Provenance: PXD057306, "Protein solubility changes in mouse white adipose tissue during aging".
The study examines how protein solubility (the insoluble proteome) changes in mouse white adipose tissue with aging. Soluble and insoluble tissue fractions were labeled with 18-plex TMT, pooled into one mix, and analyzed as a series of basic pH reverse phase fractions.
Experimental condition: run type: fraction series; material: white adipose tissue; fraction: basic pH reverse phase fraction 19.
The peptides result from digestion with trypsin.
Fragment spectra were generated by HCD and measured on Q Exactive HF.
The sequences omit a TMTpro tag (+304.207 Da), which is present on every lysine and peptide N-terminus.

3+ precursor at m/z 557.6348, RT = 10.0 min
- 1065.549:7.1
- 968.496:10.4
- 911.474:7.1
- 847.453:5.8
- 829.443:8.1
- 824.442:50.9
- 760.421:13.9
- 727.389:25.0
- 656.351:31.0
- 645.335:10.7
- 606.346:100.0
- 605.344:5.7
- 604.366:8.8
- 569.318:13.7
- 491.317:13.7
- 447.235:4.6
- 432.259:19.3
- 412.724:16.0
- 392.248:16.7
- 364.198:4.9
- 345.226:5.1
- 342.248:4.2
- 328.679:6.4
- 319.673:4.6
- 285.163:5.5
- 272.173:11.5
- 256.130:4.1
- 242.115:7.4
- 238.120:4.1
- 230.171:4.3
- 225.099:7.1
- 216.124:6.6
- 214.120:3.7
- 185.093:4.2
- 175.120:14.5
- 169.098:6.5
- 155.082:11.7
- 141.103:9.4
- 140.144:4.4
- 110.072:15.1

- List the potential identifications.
  SVDPGSPASHSGLR
Confidence: high

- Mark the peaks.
  110.072: H immonium; 141.103: int(PA-28); 155.082: int(PG); 169.098: int(PA); 175.120: y1; 185.093: int(SP); 225.099: int(SH); 238.120: int(SPA-18); 242.115: int(PGS); 256.130: int(SPA); 285.163: y5^2; 319.673: y6-18^2; 328.679: y6^2; 345.226: y3; 364.198: y7^2; 392.248: b1; 412.724: y8^2; 432.259: y4; 447.235: y9-18^2; 491.317: b2; 569.318: y5; 606.346: b3; 656.351: y6; 727.389: y7; 760.421: b5; 824.442: y8; 829.443: b6-18; 847.453: b6; 911.474: y9; 968.496: y10; 1065.549: y11